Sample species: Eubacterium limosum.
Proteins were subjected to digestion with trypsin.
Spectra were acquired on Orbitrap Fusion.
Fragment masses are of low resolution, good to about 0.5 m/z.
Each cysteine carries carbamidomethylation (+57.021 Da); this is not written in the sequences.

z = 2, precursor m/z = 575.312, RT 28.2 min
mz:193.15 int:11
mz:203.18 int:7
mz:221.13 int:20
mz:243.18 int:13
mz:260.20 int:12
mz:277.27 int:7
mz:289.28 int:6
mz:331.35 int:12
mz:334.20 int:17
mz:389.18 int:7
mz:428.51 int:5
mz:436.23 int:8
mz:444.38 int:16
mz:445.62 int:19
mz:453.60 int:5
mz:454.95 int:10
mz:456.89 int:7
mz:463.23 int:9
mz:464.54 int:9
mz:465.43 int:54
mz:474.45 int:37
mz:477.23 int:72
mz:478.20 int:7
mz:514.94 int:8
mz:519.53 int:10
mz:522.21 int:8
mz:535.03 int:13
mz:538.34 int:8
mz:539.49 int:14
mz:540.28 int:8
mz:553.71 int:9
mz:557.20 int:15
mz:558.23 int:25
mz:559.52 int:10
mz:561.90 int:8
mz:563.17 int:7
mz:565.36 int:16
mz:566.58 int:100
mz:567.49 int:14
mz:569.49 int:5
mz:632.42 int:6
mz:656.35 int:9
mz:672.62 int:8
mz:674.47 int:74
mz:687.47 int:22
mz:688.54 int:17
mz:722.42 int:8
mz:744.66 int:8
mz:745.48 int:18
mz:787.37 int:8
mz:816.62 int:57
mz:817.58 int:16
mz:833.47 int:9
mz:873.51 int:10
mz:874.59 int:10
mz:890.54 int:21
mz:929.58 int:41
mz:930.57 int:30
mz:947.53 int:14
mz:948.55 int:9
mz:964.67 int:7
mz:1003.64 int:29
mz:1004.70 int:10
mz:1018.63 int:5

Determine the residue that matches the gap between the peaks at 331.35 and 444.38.
For a gap of 113.03, the match is leucine or isoleucine (L/I), with residue mass 113.08.

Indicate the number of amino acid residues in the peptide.
The peptide is 10 residues long.

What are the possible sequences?
#1 GYLEENIALK - near certain

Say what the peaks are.
mz,ion
193.15,a2+
203.18,b2-H2O+
221.13,b2+
243.18,y2-NH3+
260.20,y2+
331.35,y3+
334.20,b3+
444.38,y4+
463.23,b4+
465.43,y8++
566.58,parent-H2O++
687.47,y6+
816.62,y7+
817.58,y7+ isotope
873.51,b8-NH3+
890.54,b8+
929.58,y8+
930.57,y8+ isotope
1003.64,b9+
1004.70,b9+ isotope

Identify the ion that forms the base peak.
The peak at m/z 566.58 is assigned to parent-H2O++, which represents the whole peptide after loss of water.

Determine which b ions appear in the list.
b2, b3, b4, b8 and b9.

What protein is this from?
Transcriptional regulator (B2M23_11005, A0AAC9QU91), residues 130 to 139; it is shared, with other genes numbering 1.